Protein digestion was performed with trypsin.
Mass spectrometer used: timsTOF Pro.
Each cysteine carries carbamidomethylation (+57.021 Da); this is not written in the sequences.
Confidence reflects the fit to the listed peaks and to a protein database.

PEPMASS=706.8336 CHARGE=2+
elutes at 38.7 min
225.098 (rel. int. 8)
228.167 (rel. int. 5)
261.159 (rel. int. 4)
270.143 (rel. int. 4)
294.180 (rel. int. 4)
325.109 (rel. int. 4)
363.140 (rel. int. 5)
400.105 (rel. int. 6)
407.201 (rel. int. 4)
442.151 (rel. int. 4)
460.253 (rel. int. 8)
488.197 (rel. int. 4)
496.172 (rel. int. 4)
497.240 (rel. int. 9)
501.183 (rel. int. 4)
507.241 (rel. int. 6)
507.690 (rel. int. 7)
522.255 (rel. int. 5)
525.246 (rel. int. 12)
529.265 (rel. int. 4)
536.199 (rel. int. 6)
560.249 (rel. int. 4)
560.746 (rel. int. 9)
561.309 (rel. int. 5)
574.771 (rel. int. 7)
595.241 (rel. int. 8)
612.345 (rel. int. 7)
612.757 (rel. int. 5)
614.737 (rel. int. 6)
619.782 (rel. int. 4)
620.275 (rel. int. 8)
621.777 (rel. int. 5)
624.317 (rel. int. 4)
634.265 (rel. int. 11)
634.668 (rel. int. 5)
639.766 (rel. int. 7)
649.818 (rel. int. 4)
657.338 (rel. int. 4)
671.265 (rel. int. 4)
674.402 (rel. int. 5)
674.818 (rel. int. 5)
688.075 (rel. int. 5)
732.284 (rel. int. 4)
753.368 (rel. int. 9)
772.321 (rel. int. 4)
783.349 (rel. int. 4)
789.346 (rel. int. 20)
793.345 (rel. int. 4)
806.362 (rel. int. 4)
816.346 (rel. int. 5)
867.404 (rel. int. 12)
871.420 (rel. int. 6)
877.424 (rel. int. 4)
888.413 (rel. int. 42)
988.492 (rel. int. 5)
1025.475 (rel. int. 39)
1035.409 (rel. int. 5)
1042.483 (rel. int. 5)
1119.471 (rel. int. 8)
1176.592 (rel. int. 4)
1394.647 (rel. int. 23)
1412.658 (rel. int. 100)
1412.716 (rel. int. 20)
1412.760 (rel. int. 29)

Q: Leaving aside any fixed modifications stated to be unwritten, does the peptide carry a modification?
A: Yes, the peptide has cyclisation to pyroglutamate on the N-terminus.

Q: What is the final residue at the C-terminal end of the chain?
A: K, lysine.

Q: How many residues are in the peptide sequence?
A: It has 11 residues.

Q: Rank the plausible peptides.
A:
- (-17.03)-QYLHVQDHDFK 99%

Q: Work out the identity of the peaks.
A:
- 294.180: y2
- 507.241: b4-18
- 525.246: b4
- 560.249: b9^2
- 624.317: b5
- 772.321: y6-17
- 789.346: y6
- 867.404: b7
- 888.413: y7
- 1025.475: y8
- 1119.471: b9
- 1412.658: p

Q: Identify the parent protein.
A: Complement C3 (LOC106569365, A0A1S3LZ12, Salmo salar), residues 234 to 244.

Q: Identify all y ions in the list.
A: y2, y6, y7 and y8.

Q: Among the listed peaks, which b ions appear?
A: b4, b5, b7 and b9.